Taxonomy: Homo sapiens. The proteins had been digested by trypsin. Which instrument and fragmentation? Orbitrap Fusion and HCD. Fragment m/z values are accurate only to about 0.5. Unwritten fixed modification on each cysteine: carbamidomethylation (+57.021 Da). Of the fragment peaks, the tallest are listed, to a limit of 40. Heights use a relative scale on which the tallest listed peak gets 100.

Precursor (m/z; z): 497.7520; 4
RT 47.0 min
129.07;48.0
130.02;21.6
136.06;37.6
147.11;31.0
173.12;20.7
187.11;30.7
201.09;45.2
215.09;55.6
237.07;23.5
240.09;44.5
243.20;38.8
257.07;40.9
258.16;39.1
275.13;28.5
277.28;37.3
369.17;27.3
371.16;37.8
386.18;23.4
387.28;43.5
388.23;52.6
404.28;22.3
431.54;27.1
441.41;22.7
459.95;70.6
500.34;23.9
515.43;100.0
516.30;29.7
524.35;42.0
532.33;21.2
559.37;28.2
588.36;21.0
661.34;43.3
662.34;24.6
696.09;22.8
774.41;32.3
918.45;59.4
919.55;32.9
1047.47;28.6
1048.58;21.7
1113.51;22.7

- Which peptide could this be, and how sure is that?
  LEQQVDDLEGSLEQEKK
Conf.: 0.99

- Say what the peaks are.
  147.11 = y1 | 275.13 = y2 | 404.28 = y3 | 532.33 = y4 | 661.34 = y5 | 774.41 = y6 | 431.54 = y7^2 | 918.45 = y8 | 459.95 = y8^2 | 1047.47 = y9 | 524.35 = y9^2 | 696.09 = y12^2 | 243.20 = b2 | 371.16 = b3 | 129.07 = y1-H2O | 257.07 = y2-H2O | 386.18 = y3-H2O | 215.09 = a2 | 662.34 = y5 13C | 919.55 = y8 13C | 1048.58 = y9 13C

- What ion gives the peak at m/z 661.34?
  It is y5 at m/z 661.34: the last 5 residues (EQEKK), charge 1+.